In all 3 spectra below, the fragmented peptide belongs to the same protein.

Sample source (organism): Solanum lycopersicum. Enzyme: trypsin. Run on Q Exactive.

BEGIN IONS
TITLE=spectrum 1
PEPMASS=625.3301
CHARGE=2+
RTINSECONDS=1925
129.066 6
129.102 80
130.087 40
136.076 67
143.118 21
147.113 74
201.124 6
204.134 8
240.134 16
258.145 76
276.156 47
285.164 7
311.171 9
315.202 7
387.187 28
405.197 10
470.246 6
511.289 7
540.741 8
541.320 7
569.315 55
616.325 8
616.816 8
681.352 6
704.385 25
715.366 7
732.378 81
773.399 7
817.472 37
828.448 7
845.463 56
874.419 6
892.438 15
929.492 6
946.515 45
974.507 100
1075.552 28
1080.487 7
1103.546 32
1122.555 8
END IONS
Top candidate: RQNAVYLEEK
Reliability: 0.99
Labelled peaks: 147.113 is y1 | 276.156 is y2 | 405.197 is y3 | 681.352 is y5 | 285.164 is b2 | 470.246 is b4 | 569.315 is b5 | 732.378 is b6 | 845.463 is b7 | 974.507 is b8 | 1103.546 is b9 | 129.102 is y1-H2O | 130.087 is y1-NH3 | 258.145 is y2-H2O | 387.187 is y3-H2O | 1075.552 is y9-H2O | 541.320 is a5 | 704.385 is a6 | 817.472 is a7 | 946.515 is a8 | 616.325 is prec-H2O++ | 616.816 is prec-NH3++ | 136.076 is Y immonium

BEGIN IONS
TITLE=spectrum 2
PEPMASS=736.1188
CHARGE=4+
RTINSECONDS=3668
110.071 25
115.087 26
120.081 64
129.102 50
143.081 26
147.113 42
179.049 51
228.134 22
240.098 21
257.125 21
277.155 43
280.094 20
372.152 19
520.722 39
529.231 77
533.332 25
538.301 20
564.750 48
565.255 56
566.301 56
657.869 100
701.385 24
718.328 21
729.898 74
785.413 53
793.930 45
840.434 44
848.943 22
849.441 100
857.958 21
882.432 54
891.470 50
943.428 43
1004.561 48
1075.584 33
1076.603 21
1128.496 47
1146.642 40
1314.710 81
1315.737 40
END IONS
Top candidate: AANDAKNEENAVQQGSPAAAIDKDISSVK
Reliability: 0.99
Labelled peaks: 147.113 is y1 | 533.332 is y5 | 891.470 is y8 | 1004.561 is y9 | 1075.584 is y10 | 538.301 is y10++ | 1146.642 is y11 | 1314.710 is y13 | 657.869 is y13++ | 701.385 is y14++ | 729.898 is y15++ | 793.930 is y16++ | 857.958 is y17++ | 143.081 is b2 | 257.125 is b3 | 372.152 is b4 | 943.428 is b9 | 529.231 is b10++ | 1128.496 is b11 | 564.750 is b11++ | 129.102 is y1-H2O | 785.413 is y16-NH3++ | 848.943 is y17-H2O++ | 849.441 is y17-NH3++ | 240.098 is b3-NH3 | 520.722 is b10-NH3++ | 115.087 is a2 | 228.134 is int VQ | 565.255 is b11++ M+1

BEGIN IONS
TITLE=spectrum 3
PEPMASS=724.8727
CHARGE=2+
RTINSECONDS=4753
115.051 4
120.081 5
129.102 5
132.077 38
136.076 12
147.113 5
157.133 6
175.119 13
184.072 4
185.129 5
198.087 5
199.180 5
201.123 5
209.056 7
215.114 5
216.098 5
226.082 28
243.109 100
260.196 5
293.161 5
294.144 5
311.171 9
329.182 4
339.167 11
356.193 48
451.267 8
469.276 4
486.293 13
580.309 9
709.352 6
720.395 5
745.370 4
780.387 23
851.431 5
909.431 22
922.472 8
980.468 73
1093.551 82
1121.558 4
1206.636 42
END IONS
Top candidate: NQIIAEAEEYIR
Reliability: 0.99
Labelled peaks: 175.119 is y1 | 451.267 is y3 | 580.309 is y4 | 709.352 is y5 | 780.387 is y6 | 909.431 is y7 | 980.468 is y8 | 1093.551 is y9 | 1206.636 is y10 | 243.109 is b2 | 356.193 is b3 | 469.276 is b4 | 226.082 is b2-NH3 | 339.167 is b3-NH3 | 851.431 is b8-H2O | 215.114 is a2 | 157.133 is int IA-CO | 185.129 is int IA | 136.076 is Y immonium

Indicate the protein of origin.
Clathrin light chain (A0A3Q7HCQ3).

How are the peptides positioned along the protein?
RQNAVYLEEK (163-172), NQIIAEAEEYIR (181-192), AANDAKNEENAVQQGSPAAAIDKDISSVK (360-388).

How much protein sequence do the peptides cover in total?
12% of the protein: 51 of 431 residues.